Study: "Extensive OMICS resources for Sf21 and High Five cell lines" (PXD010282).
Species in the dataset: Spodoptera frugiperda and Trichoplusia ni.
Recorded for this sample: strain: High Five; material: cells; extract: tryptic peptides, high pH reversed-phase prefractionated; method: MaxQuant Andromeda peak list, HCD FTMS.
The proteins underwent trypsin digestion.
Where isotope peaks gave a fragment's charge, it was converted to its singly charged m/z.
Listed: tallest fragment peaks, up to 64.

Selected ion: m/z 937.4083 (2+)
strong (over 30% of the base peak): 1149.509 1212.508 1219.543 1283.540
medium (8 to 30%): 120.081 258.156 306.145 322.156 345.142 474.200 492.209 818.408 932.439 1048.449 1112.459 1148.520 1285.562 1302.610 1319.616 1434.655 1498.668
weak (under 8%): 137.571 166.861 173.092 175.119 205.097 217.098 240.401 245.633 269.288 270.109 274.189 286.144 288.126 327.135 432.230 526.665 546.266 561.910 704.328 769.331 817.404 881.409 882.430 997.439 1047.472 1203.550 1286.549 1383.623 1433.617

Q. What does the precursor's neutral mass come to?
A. That works out to 1872.802 Da: (m/z − 1.00728) × 2.

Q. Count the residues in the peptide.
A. Residues: 17.

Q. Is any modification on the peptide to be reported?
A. Yes. To report: oxidation on M16.

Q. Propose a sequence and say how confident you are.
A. FGTADVATDDLTTEDM(ox)R (prob. 99%)

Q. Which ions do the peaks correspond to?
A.
1219.543  y(11)-CH4SO
1283.540  y(11)
1212.508  y(10)
258.156  y(2)-CH4SO
474.200  b(5)-H2O
492.209  b(5)
322.156  y(2)
306.145  b(3)
120.081  imm. F
932.439  y(8)-CH4SO
345.142  internal GTAD
817.404  y(7)-CH4SO
175.119  y(1)
205.097  b(2)
881.409  y(7)